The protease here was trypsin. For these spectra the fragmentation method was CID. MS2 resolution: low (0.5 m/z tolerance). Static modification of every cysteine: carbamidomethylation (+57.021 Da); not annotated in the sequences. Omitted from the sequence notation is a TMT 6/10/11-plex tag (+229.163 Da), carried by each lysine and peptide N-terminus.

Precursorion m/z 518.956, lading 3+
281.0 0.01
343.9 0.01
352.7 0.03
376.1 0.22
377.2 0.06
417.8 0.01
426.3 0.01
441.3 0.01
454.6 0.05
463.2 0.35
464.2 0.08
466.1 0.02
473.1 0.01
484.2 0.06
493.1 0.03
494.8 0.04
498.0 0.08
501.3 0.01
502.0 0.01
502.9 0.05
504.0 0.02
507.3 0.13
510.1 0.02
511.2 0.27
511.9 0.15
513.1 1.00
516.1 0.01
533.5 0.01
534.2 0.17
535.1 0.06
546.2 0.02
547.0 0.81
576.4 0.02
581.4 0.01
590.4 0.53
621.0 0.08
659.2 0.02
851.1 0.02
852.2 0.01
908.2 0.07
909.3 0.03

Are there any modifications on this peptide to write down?
None to report.

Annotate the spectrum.
y5²⁺	352.7
y1	376.1
y1 iso1	377.2
b6²⁺	454.6
y2	463.2
y2 iso1	464.2
b7²⁺	511.2
prec-H2O³⁺	513.1
y3	534.2
y3 iso1	535.1
b8²⁺	547.0
b9²⁺	590.4
b6	908.2
b6 iso1	909.3

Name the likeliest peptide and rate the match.
* NTNYEGLASK (confidence 0.99)

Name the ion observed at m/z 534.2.
m/z 534.2 is labelled y3, which refers to the last 3 residues (ASK), charge 1+.

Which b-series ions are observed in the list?
b6, b7, b8 and b9.

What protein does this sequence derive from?
Diacylglycerol kinase epsilon (Dgke, Q9R1C6), residues 200 to 209 (shared; other genes: 1).